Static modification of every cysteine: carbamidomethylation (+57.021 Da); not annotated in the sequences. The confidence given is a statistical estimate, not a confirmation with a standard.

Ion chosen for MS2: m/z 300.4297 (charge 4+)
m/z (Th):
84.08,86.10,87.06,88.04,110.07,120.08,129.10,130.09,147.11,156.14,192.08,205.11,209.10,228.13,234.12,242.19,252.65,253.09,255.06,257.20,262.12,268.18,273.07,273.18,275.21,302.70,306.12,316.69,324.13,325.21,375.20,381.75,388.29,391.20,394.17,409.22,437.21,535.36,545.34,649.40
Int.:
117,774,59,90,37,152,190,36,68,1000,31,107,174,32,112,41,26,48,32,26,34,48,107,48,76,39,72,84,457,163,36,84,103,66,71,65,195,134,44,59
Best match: AHDLLNFIKK - 0.99
Modifications: none
Chemical formula: C56H91N15O14
Mass error: +2.2 ppm
Bond coverage: 8 of 9
Source protein: 5'-3' exoribonuclease 1 (XRN1, P22147)
Position in protein: 1284-1293
Organism: Saccharomyces cerevisiae
Order not fixed by the main ion series: A1-H2
Peak assignments: 84.08 -> imm. K-NH3, 86.10 -> imm. L/I, 87.06 -> imm. N, 88.04 -> imm. D, 110.07 -> imm. H, 120.08 -> imm. F, 129.10 -> y1-H2O, 130.09 -> y1-NH3, 147.11 -> y1, 209.10 -> b2, 228.13 -> int. LN, 234.12 -> int. NF-CO, 242.19 -> int. IK, 253.09 -> int. HD, 257.20 -> y2-H2O, 262.12 -> int. NF, 268.18 -> y4^2, 275.21 -> y2, 306.12 -> b3-H2O, 316.69 -> y5-NH3^2, 324.13 -> b3, 325.21 -> y5^2, 375.20 -> int. LNF, 381.75 -> y6^2, 388.29 -> y3, 409.22 -> a4, 437.21 -> b4, 535.36 -> y4, 649.40 -> y5

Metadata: Sample source (organism): Saccharomyces cerevisiae. FLAG-tagged Xrn1 interactome affinity purified from yeast, separated by SDS-PAGE, in-gel trypsin digestion, LC-MS/MS on Q Exactive. The sample: treatment: anti-FLAG pull-down (bait Xrn1-FLAG); extract: SDS-PAGE in-gel tryptic digest. The digesting enzyme was trypsin. Acquisition details: instrument Q Exactive, fragmentation HCD.